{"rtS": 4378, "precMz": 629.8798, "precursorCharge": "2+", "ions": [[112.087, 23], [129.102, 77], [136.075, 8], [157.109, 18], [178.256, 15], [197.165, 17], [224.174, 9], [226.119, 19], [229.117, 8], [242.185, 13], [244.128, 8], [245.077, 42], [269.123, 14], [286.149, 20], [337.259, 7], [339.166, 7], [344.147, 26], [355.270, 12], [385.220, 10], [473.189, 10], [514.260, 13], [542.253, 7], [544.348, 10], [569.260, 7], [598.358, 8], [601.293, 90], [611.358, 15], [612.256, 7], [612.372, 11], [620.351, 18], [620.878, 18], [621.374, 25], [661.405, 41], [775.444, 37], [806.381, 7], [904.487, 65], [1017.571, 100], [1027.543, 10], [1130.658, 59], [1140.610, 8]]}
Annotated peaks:
661.405 y5
775.444 y6 +N
904.487 y7 +E
1017.571 y8 +I
1130.658 y9 +L
242.185 b2 +KL
355.270 b3 +I
598.358 b5 +EN
224.174 b2-H2O
337.259 b3-H2O
620.878 precursor-H2O(2+)
621.374 precursor-NH3(2+)
112.087 imm(R-NH3)
136.075 imm(Y)
Shortlist:
- KLIENPLLRY | 99%
Formula: C59H99N15O15
Calculated monoisotopic mass: 1257.7445 Da
Explained intensity: 46%
Cleavages seen: 5 of 9
From protein: SHC SH2 domain-binding protein 1 (SHCBP1, Q8NEM2)
Position in protein: 300-309
Taxon: Homo sapiens

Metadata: This sample is of Homo sapiens origin. Recorded for this sample: clinical group: acute myeloid leukemia; extract: HLA-bound peptides (immunoprecipitation). Prep note: protease digestion skipped. Ions fragmented via HCD.